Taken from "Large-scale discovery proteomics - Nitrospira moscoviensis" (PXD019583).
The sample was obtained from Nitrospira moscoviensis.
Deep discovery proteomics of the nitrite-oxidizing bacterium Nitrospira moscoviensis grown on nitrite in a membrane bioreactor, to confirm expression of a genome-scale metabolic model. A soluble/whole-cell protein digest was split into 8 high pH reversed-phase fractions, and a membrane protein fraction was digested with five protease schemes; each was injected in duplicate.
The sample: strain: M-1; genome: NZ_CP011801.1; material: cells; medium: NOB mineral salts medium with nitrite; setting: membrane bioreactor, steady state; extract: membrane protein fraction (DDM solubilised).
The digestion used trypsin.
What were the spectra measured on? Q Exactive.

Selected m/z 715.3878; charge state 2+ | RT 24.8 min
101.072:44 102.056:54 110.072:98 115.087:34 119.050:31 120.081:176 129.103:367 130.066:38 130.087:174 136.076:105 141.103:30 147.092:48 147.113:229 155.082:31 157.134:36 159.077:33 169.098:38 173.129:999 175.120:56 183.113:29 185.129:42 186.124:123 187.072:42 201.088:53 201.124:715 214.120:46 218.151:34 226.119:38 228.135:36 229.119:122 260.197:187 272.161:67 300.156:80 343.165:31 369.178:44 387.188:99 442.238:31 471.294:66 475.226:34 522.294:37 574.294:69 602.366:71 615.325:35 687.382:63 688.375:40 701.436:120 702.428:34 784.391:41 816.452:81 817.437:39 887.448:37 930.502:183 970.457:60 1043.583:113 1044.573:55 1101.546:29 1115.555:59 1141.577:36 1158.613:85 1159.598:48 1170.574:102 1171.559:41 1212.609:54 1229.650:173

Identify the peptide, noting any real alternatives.
SIADLNDVARDLK - 99%

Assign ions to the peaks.
y1-H2O+ = 129.103 | y1-NH3+ = 130.087 | y1+ = 147.113 | int. IA-CO = 157.134 | int. AD-CO = 159.077 | a2+ = 173.129 | b2-H2O+ = 183.113 | int. IA = 185.129 | int. AD = 187.072 | b2+ = 201.124 | int. LN = 228.135 | int. DL = 229.119 | y2+ = 260.197 | b3+ = 272.161 | int. IAD = 300.156 | b4-H2O+ = 369.178 | b4+ = 387.188 | int. DVAR = 442.238 | y9++ = 522.294 | y5+ = 602.366 | y11++ = 615.325 | y6+ = 701.436 | y7+ = 816.452 | y8+ = 930.502 | y9+ = 1043.583 | y10-NH3+ = 1141.577 | y10+ = 1158.613 | b11+ = 1170.574 | y11+ = 1229.650